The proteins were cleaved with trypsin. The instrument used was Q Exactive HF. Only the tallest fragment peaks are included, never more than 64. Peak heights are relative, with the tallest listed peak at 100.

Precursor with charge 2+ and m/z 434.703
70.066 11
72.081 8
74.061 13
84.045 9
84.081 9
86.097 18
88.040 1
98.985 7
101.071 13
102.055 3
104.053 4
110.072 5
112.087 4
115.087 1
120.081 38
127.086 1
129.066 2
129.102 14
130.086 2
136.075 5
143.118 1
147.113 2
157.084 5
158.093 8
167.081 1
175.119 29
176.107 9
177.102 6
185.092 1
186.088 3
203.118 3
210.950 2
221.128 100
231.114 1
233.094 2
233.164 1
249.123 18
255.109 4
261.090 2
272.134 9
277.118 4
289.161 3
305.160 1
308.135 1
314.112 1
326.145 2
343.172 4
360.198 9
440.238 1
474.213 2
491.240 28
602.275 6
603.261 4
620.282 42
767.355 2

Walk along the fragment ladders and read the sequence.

Precursor neutral mass is 867.391 Da (m/z 434.703, charge state 2+).

y series, C-terminal residue first, counted from water plus a proton (19.018):
y1 175.119: +156.101 = R
y2 289.161: +114.042 = N
y3 360.198: +71.037 = A
y4 491.240: +131.042 = M
y5 620.282: +129.042 = E
y6 767.355: +147.073 = F
The last y ion falls 101.04 short of MH+, which corresponds to T

For the matched peptide, TFEMANR, the calculated mass is 867.391 Da.

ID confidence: near certain, 99%
Interpreted peaks: y_1 +R at 175.119, y_2 +N at 289.161, y_3 +A at 360.198, y_4 +M at 491.240, y_5 +E at 620.282, y_6 +F at 767.355, b_2 +TF at 249.123, y_1-NH3 at 158.093, y_2-NH3 at 272.134, y_3-NH3 at 343.172, y_4-NH3 at 474.213, y_5-H2O at 602.275, y_5-NH3 at 603.261, b_2-H2O at 231.114, a_1 at 74.061, a_2 at 221.128, int AN at 186.088, int EM-CO at 233.094, int EM at 261.090, int FE at 277.118, imm(E-H2O) at 84.045, imm(E) at 102.055, imm(M) at 104.053, imm(R-NH3) at 112.087, imm(F) at 120.081